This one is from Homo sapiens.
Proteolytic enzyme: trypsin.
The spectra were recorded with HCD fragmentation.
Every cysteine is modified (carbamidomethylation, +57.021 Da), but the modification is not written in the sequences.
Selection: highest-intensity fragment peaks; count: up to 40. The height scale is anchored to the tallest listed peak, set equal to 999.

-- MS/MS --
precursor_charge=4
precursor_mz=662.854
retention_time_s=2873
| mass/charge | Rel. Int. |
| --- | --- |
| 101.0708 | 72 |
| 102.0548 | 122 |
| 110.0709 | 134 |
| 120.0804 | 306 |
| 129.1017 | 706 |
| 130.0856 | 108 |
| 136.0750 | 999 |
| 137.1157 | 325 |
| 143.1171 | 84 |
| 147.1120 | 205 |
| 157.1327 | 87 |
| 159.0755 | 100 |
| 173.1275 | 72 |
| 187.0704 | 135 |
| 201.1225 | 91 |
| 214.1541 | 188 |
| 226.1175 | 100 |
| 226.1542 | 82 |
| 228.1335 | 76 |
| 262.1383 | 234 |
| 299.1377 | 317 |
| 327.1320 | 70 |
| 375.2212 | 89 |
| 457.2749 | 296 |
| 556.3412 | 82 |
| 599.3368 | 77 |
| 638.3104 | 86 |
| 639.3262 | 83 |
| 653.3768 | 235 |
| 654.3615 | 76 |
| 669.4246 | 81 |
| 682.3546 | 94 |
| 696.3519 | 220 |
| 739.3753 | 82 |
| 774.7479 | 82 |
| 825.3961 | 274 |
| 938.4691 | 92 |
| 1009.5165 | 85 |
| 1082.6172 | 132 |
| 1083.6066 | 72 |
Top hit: YYKNIGLGFKTPKEAIEGTYIDK
Estimated confidence: 99%
Competing matches: -
PTMs: none
Theoretical neutral mass: 2647.3898 Da
Explained intensity: 68%
Cleavages seen: 11 of 22
Species: Homo sapiens
Order not fixed by the main ion series: K3-I5, L7-E14, T19-Y20
Fragment assignments:
| m/z | ion |
|---|---|
| 102.0548 | immonium E |
| 120.0804 | immonium F |
| 129.1017 | y1-H2O |
| 130.0856 | y1-NH3 |
| 136.0750 | immonium Y |
| 147.1120 | y1 |
| 159.0755 | internal-GT |
| 187.0704 | internal-EG |
| 226.1542 | internal-PK |
| 228.1335 | internal-NI |
| 262.1383 | y2 |
| 299.1377 | a2 |
| 327.1320 | b2 |
| 375.2212 | y3 |
| 639.3262 | y5 |
| 654.3615 | a5 |
| 682.3546 | b5 |
| 696.3519 | y6 |
| 739.3753 | b6 |
| 774.7479 | y21^3+ |
| 825.3961 | y7 |
| 938.4691 | y8 |
| 1009.5165 | y9 |